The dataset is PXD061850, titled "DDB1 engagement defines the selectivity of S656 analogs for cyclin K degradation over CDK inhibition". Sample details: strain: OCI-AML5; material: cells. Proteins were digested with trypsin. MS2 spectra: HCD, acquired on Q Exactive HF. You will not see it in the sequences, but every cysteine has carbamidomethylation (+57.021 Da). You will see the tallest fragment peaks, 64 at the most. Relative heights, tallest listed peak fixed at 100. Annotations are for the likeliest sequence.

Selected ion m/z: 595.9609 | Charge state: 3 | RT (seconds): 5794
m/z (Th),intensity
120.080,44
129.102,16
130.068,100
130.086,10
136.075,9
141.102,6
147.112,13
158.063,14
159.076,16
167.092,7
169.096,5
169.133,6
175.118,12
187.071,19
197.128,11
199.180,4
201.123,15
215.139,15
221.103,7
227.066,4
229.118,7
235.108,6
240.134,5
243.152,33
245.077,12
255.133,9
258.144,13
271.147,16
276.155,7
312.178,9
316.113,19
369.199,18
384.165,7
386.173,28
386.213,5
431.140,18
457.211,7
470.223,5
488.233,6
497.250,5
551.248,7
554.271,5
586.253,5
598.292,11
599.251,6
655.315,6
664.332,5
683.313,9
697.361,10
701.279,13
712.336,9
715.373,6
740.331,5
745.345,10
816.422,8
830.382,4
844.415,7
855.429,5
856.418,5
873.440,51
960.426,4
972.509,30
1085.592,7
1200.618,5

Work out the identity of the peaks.
130.068	a1
873.440	y8
243.152	a2
972.509	y9
386.173	b3
316.113	internal DAE
187.071	internal DA
431.140	internal DAED
129.102	y1-H2O
271.147	b2
159.076	internal GT
201.123	internal LD-CO
158.063	b1
258.144	y2-H2O
147.112	y1
701.279	b6
245.077	internal ED
130.086	y1-NH3
697.361	y6-H2O
816.422	y7
276.155	y2
457.211	b4
1085.592	y10
229.118	internal LD
715.373	y6
488.233	y4
855.429	y8-H2O
1200.618	y11
470.223	y4-H2O
586.253	b5
856.418	y8-NH3
386.213	internal GTAR
227.066	internal ED-H2O

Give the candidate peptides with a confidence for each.
(+26.02)-MLDAEDIVGTARPDEK
ID confidence: high